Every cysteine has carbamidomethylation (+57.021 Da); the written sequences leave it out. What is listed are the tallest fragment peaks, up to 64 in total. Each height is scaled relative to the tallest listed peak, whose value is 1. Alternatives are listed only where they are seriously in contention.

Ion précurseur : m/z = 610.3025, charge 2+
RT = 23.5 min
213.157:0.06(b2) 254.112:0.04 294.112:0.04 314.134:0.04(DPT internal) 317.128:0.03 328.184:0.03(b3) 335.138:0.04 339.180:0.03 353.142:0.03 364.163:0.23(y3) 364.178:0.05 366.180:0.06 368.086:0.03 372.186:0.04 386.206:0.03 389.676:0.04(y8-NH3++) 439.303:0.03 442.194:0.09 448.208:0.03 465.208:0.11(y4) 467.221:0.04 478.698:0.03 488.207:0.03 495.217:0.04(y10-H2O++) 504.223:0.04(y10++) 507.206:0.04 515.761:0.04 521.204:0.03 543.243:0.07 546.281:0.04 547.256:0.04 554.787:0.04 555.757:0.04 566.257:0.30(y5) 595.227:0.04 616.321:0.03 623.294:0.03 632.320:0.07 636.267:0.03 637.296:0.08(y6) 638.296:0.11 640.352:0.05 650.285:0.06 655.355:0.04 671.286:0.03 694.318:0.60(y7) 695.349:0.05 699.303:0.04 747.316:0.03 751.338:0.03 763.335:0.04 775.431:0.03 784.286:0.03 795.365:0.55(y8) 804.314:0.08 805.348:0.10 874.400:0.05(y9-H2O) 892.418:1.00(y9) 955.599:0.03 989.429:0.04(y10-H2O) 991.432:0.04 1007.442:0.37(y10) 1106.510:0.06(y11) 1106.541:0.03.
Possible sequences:
1. LVDPTGATTCGK (0.99)
Modified residues: only the fixed ones | Calculated mass: 1218.5914 Da | Mass error: -0.8 ppm | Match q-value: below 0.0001 | Neutral mass: 1218.590 Da | Residues the ladder does not order: C10-K12

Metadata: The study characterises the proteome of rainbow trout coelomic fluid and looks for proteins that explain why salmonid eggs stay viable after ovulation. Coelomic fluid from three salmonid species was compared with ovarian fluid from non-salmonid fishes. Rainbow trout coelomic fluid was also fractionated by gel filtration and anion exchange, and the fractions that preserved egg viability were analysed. For digestion, trypsin was used. Measurements were performed with timsTOF Pro as the instrument.